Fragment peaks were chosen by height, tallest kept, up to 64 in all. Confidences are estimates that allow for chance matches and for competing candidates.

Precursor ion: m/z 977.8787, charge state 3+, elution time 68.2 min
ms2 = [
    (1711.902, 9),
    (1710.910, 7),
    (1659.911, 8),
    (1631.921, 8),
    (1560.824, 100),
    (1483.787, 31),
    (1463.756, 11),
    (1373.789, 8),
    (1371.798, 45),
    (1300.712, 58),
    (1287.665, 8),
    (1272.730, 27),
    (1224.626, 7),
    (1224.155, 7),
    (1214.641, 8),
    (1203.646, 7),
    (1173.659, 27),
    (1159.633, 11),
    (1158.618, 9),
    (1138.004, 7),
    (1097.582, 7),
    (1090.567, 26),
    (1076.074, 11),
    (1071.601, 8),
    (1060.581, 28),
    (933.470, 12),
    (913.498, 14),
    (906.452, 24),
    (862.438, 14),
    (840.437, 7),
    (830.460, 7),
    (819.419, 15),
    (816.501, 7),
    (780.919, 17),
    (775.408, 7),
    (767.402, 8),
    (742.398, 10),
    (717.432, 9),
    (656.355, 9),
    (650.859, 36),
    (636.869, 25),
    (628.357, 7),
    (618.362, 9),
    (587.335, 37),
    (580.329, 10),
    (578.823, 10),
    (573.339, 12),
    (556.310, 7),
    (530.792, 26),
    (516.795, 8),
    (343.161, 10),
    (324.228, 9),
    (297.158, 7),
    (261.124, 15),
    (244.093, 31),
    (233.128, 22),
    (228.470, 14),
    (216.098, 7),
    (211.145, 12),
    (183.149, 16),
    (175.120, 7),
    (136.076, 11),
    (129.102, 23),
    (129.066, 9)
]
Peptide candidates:
1. IKAENPGGPPVLVVPYPILASGETAKEGK - highly likely, 90%
PTMs: none; Chemical formula: C134H219N33O40; Error: +0.9 ppm; Share of listed intensity explained: 70%; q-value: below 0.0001; Protein match: Zinc finger protein 362 (ZNF362, Q5T0B9); Protein's organism: Homo sapiens
Fragment annotation:
m/z 819.419: y8
m/z 906.452: y9
m/z 1090.567: y11
m/z 1203.646: y12
m/z 1300.712: y13
m/z 650.859: y13^2
m/z 1463.756: y14
m/z 1560.824: y15
m/z 780.919: y15^2
m/z 1659.911: y16
m/z 830.460: y16^2
m/z 556.310: b5
m/z 767.402: b8
m/z 1060.581: b11
m/z 530.792: b11^2
m/z 1173.659: b12
m/z 587.335: b12^2
m/z 1272.730: b13
m/z 636.869: b13^2
m/z 1371.798: b14
m/z 1631.921: b16
m/z 129.102: y1-H2O
m/z 578.823: b12-NH3^2
m/z 628.357: b13-NH3^2
m/z 183.149: internal-PI-CO
m/z 211.145: internal-PI
m/z 216.098: internal-ASG
m/z 233.128: internal-PY-CO
m/z 244.093: internal-EN
m/z 261.124: internal-PY
m/z 324.228: internal-PIL
m/z 136.076: immonium Y

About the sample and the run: The sample was obtained from Homo sapiens. Cleaved with trypsin. The mass spectrometer used was Orbitrap Exploris 480, with HCD as the fragmentation method.